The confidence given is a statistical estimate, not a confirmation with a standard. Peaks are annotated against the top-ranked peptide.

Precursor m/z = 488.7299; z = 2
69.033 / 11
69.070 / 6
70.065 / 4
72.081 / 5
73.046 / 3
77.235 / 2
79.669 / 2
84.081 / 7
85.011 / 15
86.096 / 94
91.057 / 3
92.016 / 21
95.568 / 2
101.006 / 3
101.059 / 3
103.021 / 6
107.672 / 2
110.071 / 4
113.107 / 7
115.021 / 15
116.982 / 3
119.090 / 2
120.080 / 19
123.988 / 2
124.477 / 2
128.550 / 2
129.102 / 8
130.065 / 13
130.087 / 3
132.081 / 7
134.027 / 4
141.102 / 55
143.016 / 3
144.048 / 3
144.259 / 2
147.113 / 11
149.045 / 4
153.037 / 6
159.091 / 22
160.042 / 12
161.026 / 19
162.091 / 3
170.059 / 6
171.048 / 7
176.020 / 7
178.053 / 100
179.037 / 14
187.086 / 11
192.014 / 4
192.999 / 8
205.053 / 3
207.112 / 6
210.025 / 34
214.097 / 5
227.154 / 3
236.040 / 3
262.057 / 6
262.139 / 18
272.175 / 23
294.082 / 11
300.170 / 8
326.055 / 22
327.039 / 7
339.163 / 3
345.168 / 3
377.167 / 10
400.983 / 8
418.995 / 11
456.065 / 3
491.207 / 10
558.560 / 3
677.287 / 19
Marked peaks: 84.081 is K-NH3 immonium; 86.096 is L/I immonium; 129.102 is y1-H2O+; 130.087 is y1-NH3+; 147.113 is y1+; 159.091 is W immonium; 262.139 is y2+; 272.175 is a2+; 300.170 is b2+; 377.167 is y3+; 491.207 is y4+; 677.287 is y5+
Peptide call: IWWNDDK, 0.75

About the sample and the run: The analysed material came from Mus musculus. The study examines how loss of the IQ-motif protein IQCN causes sperm head defects and fertilization failure. Calmodulin was immunoprecipitated from testes of wild-type and Iqcn knockout mice (two per group) and co-precipitated proteins were quantified label-free by LC-MS to find calmodulin-binding proteins altered by IQCN loss. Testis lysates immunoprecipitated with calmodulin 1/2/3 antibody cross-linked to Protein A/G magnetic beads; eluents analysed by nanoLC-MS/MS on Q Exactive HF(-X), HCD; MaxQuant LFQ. Digestion enzyme: trypsin. Instrument = Q Exactive HF. Where isotope peaks gave a fragment's charge, it was converted to its singly charged m/z.